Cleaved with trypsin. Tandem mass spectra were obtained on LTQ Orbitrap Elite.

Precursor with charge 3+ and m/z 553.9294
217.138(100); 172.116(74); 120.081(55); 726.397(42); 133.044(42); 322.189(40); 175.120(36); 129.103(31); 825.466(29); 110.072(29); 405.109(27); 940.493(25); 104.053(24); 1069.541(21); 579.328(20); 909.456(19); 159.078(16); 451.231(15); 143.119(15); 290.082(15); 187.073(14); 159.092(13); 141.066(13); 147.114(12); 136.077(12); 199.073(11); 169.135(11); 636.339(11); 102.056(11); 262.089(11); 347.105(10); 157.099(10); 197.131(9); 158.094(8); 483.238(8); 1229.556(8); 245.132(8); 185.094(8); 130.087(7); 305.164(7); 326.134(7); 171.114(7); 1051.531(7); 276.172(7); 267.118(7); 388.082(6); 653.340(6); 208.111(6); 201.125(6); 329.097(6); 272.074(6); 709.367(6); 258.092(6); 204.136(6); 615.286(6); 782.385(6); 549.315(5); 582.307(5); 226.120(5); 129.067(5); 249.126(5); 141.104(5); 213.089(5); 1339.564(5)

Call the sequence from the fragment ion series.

For the precursor at m/z 553.9294 in charge state 3+, the neutral mass is 1658.766 Da.

y ladder (C-terminus first), start = water + proton (19.018):
y1 175.120: +156.102 = R
y2 322.189: +147.069 = F
y3 451.231: +129.042 = E
y4 579.328: +128.097 = K
y5 726.397: +147.069 = F
y6 825.466: +99.069 = V
y7 940.493: +115.027 = D
y8 1069.541: +129.048 = E
Subtract the last y ion from the whole peptide (MH+): 590.23 = an unread stretch

Sequence with mass gaps: [590.23 Da]EDVFKEFR.

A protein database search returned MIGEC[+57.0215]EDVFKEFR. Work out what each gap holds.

- MIGEC[+57.0215]: calculated 590.219, observed 590.23
Total: 1658.743 Da calculated, 1658.766 Da from the precursor.

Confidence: high
Peak labels: immonium E = 102.056 | immonium M = 104.053 | immonium F = 120.081 | immonium C(cam) = 133.044 | int(IG-CO) = 143.119 | y1-NH3+ = 158.094 | int(GE-CO) = 159.078 | int(IG) = 171.114 | y1+ = 175.120 | int(GE) = 187.073 | a2+ = 217.138 | y3++ = 226.120 | b2+ = 245.132 | int(EC[+57.0215]-CO) = 262.089 | int(EC[+57.0215]-H2O) = 272.074 | int(FK) = 276.172 | int(EC[+57.0215]) = 290.082 | y2-NH3+ = 305.164 | y2+ = 322.189 | int(GEC[+57.0215]) = 347.105 | int(C[+57.0215]ED) = 405.109 | y3+ = 451.231 | y4+ = 579.328 | y9++ = 615.286 | y5-NH3+ = 709.367 | y5+ = 726.397 | y6+ = 825.466 | y7+ = 940.493 | y8-H2O+ = 1051.531 | y8+ = 1069.541